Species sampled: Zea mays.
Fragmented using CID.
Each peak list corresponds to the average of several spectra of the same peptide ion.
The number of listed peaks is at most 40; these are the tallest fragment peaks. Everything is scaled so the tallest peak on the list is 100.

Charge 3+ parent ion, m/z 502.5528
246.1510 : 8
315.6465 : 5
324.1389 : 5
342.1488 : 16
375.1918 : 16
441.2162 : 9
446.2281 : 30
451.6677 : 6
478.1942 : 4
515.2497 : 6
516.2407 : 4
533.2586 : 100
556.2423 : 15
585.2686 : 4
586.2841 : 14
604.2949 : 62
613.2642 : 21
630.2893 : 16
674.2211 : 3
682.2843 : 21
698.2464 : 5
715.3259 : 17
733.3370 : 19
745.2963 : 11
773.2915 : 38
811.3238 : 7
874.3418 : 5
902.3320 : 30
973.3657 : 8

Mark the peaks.
246.15 y2 +AR; 375.19 y3 +E; 446.23 y4 +A; 533.26 y5 +S; 604.29 y6 +A; 733.34 y7 +E; 342.15 b3 +GFH; 441.22 b4 +V; 556.24 b5 +D; 613.26 b6 +G; 773.29 b7 +C(+57.02); 902.33 b8 +E; 451.67 b8++; 973.37 b9 +A; 515.25 y5-H2O; 586.28 y6-H2O; 715.33 y7-H2O; 324.14 b3-H2O; 585.27 a6; 745.30 a7; 874.34 a8

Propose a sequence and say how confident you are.
GFHVDGC(+57.02)EASAEAR (confidence 0.99)

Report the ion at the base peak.
The peak at m/z 533.2586 comes from y5, that is, the last 5 residues (SAEAR), charge 1+.

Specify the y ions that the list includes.
y2, y3, y4, y5, y6 and y7.

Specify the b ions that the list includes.
b3, b4, b5, b6, b7, b8 and b9.